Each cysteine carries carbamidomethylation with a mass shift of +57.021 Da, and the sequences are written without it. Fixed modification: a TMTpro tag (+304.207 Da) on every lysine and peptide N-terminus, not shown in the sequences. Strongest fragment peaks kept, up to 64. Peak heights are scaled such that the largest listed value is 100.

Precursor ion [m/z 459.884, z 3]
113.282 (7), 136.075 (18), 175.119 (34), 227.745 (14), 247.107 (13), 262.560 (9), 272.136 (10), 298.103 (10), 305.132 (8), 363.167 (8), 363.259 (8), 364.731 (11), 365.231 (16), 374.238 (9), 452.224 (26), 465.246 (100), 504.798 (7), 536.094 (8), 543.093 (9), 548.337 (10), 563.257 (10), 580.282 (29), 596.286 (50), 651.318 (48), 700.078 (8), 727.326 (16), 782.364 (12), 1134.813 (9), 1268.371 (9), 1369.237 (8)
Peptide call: CMMAQYNR (very high)
PTMs: only the fixed ones; Chemical formula: C50[13C]7H93N15[15N]2O16S3; Calculated monoisotopic mass: 1376.6324 Da; Protein: Stress-induced-phosphoprotein 1 (STIP1, P31948); Organism: Homo sapiens; Observed mass: 1376.630 Da; Residues whose order the peaks leave open: Y6-N7
Fragment ions: {"imm(Y)": 136.08, "y1": 175.12, "y2-NH3": 272.14, "int. AQY": 363.17, "y3": 452.22, "b1": 465.25, "y4-NH3": 563.26, "y4": 580.28, "b2": 596.29, "y5": 651.32, "b3": 727.33, "y6": 782.36}

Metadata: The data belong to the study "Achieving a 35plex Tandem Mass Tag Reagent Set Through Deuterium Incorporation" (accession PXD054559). The sample derives from Homo sapiens. Conditions of this sample: material: cells. Enzymatic digestion was performed using trypsin. Fragmentation | HCD.